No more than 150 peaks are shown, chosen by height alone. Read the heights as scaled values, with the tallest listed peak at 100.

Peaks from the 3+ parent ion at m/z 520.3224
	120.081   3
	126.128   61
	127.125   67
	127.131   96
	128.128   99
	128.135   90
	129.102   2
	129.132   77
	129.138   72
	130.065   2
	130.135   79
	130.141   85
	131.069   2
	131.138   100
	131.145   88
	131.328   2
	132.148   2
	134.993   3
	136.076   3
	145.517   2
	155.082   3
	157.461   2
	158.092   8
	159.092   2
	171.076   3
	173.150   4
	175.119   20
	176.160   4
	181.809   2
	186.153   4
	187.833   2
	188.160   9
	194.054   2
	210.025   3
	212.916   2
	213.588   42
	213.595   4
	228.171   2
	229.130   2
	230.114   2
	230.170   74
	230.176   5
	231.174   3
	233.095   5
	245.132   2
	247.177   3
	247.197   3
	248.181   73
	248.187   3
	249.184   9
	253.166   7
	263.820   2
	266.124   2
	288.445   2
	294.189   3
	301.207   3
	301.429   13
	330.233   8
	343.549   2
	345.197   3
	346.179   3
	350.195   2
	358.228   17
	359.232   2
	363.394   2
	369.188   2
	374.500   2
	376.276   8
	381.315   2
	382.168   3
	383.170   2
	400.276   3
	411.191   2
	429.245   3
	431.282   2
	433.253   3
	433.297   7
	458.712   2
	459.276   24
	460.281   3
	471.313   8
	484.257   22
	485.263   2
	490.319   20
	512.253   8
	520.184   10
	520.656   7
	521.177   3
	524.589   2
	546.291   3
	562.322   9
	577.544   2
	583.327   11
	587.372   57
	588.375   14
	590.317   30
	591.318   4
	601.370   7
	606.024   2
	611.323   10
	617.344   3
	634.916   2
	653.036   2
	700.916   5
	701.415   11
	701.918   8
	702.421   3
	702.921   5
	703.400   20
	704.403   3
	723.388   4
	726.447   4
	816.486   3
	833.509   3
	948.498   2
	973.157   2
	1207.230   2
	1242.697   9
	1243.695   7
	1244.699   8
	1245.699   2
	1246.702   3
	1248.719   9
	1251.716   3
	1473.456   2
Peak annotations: 376.276 y1, 433.297 y2, 490.319 y3, 587.372 y4, 294.189 y4++, 601.370 y9++, 358.228 b1, 459.276 b2, 590.317 b3, 703.400 b4, 816.486 b5, 726.447 y5-NH3, 330.233 a1, 431.282 a2, 562.322 a3, 346.179 internal TML, 230.170 cleaved tag, 126.128 reporter, 127.125 reporter, 127.131 reporter, 128.128 reporter, 128.135 reporter, 129.132 reporter, 129.138 reporter, 130.135 reporter, 130.141 reporter, 131.138 reporter, 131.145 reporter, 132.148 reporter iso1, 231.174 cleaved tag iso1, 359.232 b1 iso1, 460.281 b2 iso1, 588.375 y4 iso1, 591.318 b3 iso1, 704.403 b4 iso1
Peptide matches:
- [+229.1629]-QTMLLRPGGK[+229.1629], high
Monoisotopic mass: 1557.9431 Da
Intensity explained: 72%
Bond coverage: 9 of 9
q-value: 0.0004
From protein: CCAAT/enhancer-binding protein zeta (Cebpz, P53569)
Taxon: Mus musculus

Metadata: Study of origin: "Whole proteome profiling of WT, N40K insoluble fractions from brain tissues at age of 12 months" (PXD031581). The sample under study is from Mus musculus. Proteins were subjected to digestion with trypsin. MS instrument: Q Exactive HF | fragmentation: HCD.